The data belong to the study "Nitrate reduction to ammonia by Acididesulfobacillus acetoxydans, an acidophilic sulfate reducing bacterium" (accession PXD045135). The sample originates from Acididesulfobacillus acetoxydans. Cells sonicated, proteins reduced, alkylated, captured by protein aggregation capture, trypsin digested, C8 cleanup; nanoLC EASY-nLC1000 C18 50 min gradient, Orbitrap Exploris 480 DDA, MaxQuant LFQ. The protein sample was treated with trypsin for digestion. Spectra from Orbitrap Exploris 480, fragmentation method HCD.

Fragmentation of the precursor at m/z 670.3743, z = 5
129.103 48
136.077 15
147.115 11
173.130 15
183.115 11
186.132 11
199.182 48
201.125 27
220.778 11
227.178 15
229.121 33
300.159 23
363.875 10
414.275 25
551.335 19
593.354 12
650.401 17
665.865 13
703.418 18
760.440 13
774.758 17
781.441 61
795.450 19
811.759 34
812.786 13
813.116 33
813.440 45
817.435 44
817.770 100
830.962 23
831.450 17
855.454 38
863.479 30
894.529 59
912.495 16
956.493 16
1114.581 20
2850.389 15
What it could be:
1) IDATTDPKGAVANLVEKVFQENIIMVHPAVK - 90%
Chemical formula: C150H247N39O45S | Calculated mass: 3346.7959 Da | Share of listed intensity explained: 34% | Source protein: Electron transfer flavoprotein small subunit (DEACI_2541, A0A8S0WZA0) | Location: 243-273 | Species: Acididesulfobacillus acetoxydans
Peak identities: 129.103 -> y1-H2O, 147.115 -> y1, 201.125 -> a2, 229.121 -> b2, 300.159 -> b3, 414.275 -> y4, 551.335 -> y5, 650.401 -> y6, 760.440 -> y20^3, 781.441 -> y7, 894.529 -> y8